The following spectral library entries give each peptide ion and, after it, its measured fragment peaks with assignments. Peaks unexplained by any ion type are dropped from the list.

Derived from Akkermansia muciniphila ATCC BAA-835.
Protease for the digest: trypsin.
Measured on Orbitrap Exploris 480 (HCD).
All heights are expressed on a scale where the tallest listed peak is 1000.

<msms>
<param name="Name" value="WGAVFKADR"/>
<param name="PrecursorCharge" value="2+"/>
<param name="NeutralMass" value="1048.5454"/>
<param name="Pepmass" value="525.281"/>
<moz>101.071 120.081 129.066 143.118 159.091 171.113 175.119 228.135 244.107 276.171 315.145 318.678 361.183 368.212 386.221 403.729 414.214 432.240 489.279 516.272 516.767 636.346 735.414 806.451 846.446 863.473</moz>
<i>38 140 53 69 720 42 456 79 217 43 477 77 219 84 94 258 59 495 305 63 721 1000 442 311 49 871</i>
<ann>"int GA-CO" "immonium F" "int GA" "int AV-CO" "immonium W" "int AV" "y1" "int GAV" "b2" "int FK" "b3" "y5^2+" "y3" "y6^2+" "a4" "y7^2+" "b4" "y8^2+" "y4" "prec-H2O^2+" "prec-NH3^2+" "y5" "y6" "y7" "y8-NH3" "y8"</ann>
</msms>
Confidence in the match: almost certain